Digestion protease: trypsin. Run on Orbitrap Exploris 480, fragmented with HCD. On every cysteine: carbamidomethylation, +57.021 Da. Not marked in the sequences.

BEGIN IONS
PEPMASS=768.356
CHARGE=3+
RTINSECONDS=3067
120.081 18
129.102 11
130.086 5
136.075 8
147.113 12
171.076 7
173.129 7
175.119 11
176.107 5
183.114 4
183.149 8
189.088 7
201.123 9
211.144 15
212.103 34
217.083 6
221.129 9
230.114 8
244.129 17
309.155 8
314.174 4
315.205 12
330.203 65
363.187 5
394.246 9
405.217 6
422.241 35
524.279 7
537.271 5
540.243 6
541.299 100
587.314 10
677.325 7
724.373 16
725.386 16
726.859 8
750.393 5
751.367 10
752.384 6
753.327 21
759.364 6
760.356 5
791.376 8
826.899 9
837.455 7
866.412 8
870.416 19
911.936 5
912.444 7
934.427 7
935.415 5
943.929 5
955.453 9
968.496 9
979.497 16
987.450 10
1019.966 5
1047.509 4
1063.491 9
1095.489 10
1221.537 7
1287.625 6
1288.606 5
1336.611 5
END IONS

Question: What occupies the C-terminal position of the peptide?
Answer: That is arginine (R).

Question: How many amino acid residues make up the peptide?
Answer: 20 residues in total.

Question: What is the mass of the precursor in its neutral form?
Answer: Result 2302.046 Da; calc: (m/z − 1.00728) × 3.

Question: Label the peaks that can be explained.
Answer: {"136.08": "Imm-Y", "173.13": "a2", "175.12": "y1", "183.11": "b2-H2O", "201.12": "b2", "677.33": "y11^2+", "726.86": "y12^2+", "791.38": "y13^2+", "826.90": "y14^2+", "870.42": "y15^2+", "911.94": "y16-CH4SO^2+", "912.44": "y16-CH4SO^2+ 13C", "935.42": "y16-NH3^2+", "943.93": "y16^2+", "955.45": "y17-CH4SO^2+", "987.45": "y17^2+", "1063.49": "y19-CH4SO^2+", "1095.49": "y19^2+", "1336.61": "y11-NH3"}

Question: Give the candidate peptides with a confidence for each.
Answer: ISESM(+15.99)SAEVYSVDENSDLRR (firm)

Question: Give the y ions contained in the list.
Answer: y1, y11, y12, y13, y14, y15, y16, y17 and y19.